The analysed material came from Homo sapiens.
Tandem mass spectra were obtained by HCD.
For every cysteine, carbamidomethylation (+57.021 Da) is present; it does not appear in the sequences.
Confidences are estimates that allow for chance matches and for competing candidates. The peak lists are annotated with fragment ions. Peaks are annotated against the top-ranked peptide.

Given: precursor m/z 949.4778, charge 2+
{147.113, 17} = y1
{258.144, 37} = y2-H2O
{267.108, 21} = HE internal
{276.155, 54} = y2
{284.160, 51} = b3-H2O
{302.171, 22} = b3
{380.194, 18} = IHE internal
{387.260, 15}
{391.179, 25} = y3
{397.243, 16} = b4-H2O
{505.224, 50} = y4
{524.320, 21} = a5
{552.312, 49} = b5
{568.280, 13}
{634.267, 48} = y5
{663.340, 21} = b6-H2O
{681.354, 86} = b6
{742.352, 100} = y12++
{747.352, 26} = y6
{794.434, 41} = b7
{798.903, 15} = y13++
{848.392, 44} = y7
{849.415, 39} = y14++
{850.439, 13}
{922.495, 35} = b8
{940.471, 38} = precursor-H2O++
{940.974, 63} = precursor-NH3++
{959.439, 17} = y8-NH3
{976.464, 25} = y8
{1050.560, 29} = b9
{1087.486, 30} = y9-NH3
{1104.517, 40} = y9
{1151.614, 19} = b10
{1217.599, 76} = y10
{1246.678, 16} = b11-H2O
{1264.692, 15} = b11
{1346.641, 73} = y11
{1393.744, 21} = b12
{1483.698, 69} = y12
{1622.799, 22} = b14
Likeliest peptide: LSTIHELQQTLENDEK 98%
Formula: C80H132N22O31 | Error: -1.0 ppm | Bond coverage: 14 of 15 | Taxon: Homo sapiens